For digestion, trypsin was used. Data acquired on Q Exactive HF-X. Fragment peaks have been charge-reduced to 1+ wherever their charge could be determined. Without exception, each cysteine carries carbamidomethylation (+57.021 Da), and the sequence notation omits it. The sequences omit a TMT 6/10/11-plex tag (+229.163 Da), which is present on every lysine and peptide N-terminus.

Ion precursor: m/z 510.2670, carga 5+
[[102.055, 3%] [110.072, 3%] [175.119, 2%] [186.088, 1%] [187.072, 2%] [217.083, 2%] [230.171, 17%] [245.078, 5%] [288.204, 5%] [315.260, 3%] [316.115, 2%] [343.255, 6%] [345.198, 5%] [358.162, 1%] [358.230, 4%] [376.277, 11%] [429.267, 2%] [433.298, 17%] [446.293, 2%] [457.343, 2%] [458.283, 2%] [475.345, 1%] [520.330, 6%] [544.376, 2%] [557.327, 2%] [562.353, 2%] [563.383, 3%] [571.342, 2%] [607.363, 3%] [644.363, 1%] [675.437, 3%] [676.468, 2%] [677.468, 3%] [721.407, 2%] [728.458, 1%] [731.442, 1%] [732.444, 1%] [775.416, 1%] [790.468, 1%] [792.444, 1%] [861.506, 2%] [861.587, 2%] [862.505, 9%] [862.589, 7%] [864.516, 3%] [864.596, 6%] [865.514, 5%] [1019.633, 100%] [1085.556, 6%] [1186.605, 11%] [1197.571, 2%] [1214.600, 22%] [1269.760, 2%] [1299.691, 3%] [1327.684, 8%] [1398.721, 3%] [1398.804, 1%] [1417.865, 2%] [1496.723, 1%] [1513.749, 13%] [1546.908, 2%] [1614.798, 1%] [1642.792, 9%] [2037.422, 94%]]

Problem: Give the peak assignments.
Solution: 376.277 = y1; 433.298 = y2; 520.330 = y3; 607.363 = y4; 721.407 = y5; 792.444 = y6; 358.230 = b1; 429.267 = b2; 557.327 = b3; 1085.556 = b7; 1214.600 = b8; 1327.684 = b9; 1398.721 = b10; 1513.749 = b11; 1642.792 = b12; 775.416 = y6-NH3; 1197.571 = b8-NH3; 1496.723 = b11-NH3; 1186.605 = a8; 1299.691 = a9; 1614.798 = a12; 316.115 = int(ADE); 358.162 = int(DEL); 102.055 = imm E; 230.171 = cleaved tag

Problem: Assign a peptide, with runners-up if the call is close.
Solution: QAQQERDELADEIANSSGK
Estimated confidence: near certain, 99%
Other possibilities: none in contention

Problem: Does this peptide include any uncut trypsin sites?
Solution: 1 found, after R6.

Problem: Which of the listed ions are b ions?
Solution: b1, b2, b3, b7, b8, b9, b10, b11 and b12.